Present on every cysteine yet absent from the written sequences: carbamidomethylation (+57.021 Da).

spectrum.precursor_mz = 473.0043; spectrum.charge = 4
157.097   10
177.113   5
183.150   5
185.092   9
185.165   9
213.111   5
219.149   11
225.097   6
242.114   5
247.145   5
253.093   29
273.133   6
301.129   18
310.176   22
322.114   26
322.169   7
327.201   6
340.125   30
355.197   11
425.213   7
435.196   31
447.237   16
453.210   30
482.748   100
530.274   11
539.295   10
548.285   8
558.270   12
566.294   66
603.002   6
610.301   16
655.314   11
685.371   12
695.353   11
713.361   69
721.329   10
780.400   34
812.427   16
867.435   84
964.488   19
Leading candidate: DHSILFVLPSGIYHYK 0.99
PTMs: none
Bond coverage: 12 of 15
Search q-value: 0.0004
Stretches of unproven order: D1-H2, G11-I12, Y15-K16
Peak labels: 157.097 [internal PS-CO]; 185.092 [internal PS]; 219.149 [internal FV-CO]; 225.097 [a2]; 242.114 [internal PSG]; 247.145 [internal FV]; 253.093 [b2]; 273.133 [internal YH-CO]; 301.129 [internal YH]; 310.176 [y2]; 322.114 [b3-H2O]; 322.169 [y8+++]; 340.125 [b3]; 355.197 [internal LPSG]; 425.213 [y7-H2O++]; 435.196 [b4-H2O]; 447.237 [y3]; 453.210 [b4]; 482.748 [y8++]; 539.295 [y9++]; 548.285 [b5-H2O]; 566.294 [b5]; 610.301 [y4]; 685.371 [a6]; 695.353 [b6-H2O]; 713.361 [b6]; 780.400 [y6]; 812.427 [b7]; 867.435 [y7]; 964.488 [y8]

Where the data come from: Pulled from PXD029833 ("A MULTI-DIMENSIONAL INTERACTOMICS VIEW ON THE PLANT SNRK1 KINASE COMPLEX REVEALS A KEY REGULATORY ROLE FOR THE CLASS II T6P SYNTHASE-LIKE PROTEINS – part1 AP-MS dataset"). Material from Arabidopsis thaliana was analysed. Enzymatic digestion was performed using trypsin.